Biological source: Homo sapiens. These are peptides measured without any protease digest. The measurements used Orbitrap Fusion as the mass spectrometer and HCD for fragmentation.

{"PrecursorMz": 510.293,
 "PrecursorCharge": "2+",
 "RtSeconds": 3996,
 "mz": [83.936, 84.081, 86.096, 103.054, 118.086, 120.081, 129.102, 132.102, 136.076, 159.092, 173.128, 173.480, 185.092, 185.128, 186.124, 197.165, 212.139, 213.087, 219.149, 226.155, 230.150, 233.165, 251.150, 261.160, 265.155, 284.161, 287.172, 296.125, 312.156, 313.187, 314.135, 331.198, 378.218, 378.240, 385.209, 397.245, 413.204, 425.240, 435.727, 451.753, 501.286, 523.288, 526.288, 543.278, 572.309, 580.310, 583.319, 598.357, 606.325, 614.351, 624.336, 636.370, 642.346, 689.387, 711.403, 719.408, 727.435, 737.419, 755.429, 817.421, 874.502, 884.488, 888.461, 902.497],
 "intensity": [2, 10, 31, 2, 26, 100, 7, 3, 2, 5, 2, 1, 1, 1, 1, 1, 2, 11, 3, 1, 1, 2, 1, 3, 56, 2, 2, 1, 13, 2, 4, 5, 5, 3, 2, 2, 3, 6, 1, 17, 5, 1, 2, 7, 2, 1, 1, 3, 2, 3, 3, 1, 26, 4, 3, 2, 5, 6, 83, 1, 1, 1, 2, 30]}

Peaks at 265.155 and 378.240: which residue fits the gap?
Here the gap is 113.085, a match for leucine or isoleucine (L/I) with its residue mass of 113.084.

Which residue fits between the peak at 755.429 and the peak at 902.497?
The spacing comes out at 147.068. That corresponds to phenylalanine (F), residue mass 147.068.

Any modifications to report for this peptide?
Modifications to report: none.

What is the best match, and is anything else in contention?
KTTPDVIFV, confident, 99%

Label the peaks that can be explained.
ion	m/z
imm. F	120.081
b7	755.429
y2	265.155
imm. L/I	86.096
b8	902.497
y1	118.086
b6	642.346
b8++	451.753
PDV internal	312.156
PD internal	213.087
imm. K-NH3	84.081
b5	543.278
b7-H2O	737.419
PDVI internal	425.240
b3	331.198
prec-H2O++	501.286
b7++	378.218
a7	727.435
TPD internal	314.135
y6	689.387
b6-H2O	624.336
IF internal	261.160
a6	614.351
TPDV internal	413.204
y3	378.240
IF-CO internal	233.165
b2-H2O	212.139
b3-H2O	313.187
PDVIF internal	572.309
b2	230.150
TPD-H2O internal	296.125
PD-CO internal	185.092
a8	874.502
b8-H2O	884.488

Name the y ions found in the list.
y1, y2, y3 and y6.

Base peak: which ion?
The peak at m/z 120.081 is imm. F: the immonium ion of phenylalanine.

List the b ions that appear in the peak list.
b2, b3, b5, b6, b7 and b8.

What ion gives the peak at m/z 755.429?
That's b7 at m/z 755.429, in other words the first 7 residues (KTTPDVI), charge 1+.